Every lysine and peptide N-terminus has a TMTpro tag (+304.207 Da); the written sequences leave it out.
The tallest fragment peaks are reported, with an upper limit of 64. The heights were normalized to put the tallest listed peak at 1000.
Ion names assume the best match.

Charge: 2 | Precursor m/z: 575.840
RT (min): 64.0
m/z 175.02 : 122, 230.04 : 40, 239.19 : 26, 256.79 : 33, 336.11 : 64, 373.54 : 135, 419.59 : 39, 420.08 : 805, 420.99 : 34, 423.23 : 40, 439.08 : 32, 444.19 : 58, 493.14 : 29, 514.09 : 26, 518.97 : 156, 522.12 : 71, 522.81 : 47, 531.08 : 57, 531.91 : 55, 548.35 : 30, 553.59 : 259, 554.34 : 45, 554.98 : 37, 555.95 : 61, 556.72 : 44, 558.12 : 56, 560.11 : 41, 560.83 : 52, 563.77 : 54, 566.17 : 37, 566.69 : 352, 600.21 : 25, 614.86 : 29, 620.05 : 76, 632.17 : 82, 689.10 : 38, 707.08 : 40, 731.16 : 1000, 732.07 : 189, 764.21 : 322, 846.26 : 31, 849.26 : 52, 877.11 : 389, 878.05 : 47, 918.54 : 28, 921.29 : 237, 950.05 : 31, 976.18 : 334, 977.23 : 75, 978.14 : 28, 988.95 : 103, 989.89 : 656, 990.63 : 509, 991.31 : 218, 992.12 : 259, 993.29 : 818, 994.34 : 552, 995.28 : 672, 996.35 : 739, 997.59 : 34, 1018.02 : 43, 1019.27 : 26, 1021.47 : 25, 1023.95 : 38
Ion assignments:
ion	m/z
y1 +R	175.02
y5	531.08
y6 +T	632.17
y7 +V	731.16
b1 +D	420.08
b2 +V	518.97
b3 +T	620.05
b4 +S	707.08
b5 +G	764.21
b6 +L	877.11
b7 +V	976.18
y5-17	514.09
b4-18	689.10
a6	849.26
prec-18^2	566.69
b1+i	420.99
y7+i	732.07
b6+i	878.05
b7+i	977.23
Interpretation: DVTSGLVR
Posterior probability: 99%
Calculated mass: 1149.6678 Da
Intensity explained: 39%
Bond coverage: 7 of 7
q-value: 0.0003
Protein's organism: Bacillus phage
Stretches of unproven order: none

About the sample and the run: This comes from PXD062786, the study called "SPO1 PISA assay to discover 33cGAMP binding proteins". The sample comes from Bacillus phage SPO1. Conditions of this sample: material: phage-infected cell lysate; extract: soluble protein after heat treatment (PISA); multiplexed conditions: buffer control, 3′3′-cGAMP 200 µM, 3′3′-cGG 200 µM; heat gradient 48–58 °C. The proteins underwent trypsin digestion. Instrument used: Orbitrap Eclipse. Fragmentation used: CID. MS2 resolution: low (0.5 m/z tolerance).